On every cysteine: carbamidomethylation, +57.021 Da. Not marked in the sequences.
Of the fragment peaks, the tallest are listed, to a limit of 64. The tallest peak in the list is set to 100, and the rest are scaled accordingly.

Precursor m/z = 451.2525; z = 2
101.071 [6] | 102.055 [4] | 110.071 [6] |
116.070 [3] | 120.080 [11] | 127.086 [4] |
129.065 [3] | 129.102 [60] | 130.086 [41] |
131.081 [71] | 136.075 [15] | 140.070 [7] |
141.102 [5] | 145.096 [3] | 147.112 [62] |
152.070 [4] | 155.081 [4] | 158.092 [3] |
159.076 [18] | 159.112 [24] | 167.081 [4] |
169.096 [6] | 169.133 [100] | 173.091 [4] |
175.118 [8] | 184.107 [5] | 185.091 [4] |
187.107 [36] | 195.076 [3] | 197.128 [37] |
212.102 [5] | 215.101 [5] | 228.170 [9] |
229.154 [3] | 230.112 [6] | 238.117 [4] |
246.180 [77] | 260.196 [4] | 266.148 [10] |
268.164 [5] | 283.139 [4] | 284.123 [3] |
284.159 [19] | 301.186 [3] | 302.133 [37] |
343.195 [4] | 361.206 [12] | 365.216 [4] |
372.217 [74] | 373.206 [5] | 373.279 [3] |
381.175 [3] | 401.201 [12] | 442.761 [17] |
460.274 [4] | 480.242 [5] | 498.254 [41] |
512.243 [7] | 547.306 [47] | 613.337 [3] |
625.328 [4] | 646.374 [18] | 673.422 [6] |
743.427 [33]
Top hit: SAPVSVDVK, probability 99%
Molecular formula: C39H68N10O14
Calculated monoisotopic mass: 900.4916 Da
Precursor error: -1.3 ppm
Share of listed intensity explained: 83%
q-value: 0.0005
Residues whose order the peaks leave open: S1-A2
Ions assigned: 129.102: y1-18, 130.086: y1-17, 131.081: a2, 141.102: AP-28 internal, 147.112: y1, 159.076: b2, 159.112: VS-28 internal, 169.096: AP internal, 169.133: PV-28 internal, 187.107: VS internal, 197.128: PV internal, 215.101: VD internal, 228.170: y2-18, 229.154: y2-17, 238.117: b3-18, 246.180: y2, 266.148: PVS-18 internal, 268.164: APV internal, 284.123: SVD-18 internal, 284.159: PVS internal, 302.133: SVD internal, 343.195: y3-18, 361.206: y3, 372.217: y7^2, 401.201: VSVD internal, 460.274: y4, 498.254: PVSVD internal, 547.306: y5, 646.374: y6, 743.427: y7

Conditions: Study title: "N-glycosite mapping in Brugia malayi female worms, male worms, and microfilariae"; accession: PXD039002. Source organism: Brugia malayi. Protease used: trypsin. MS instrument: Q Exactive | fragmentation: HCD.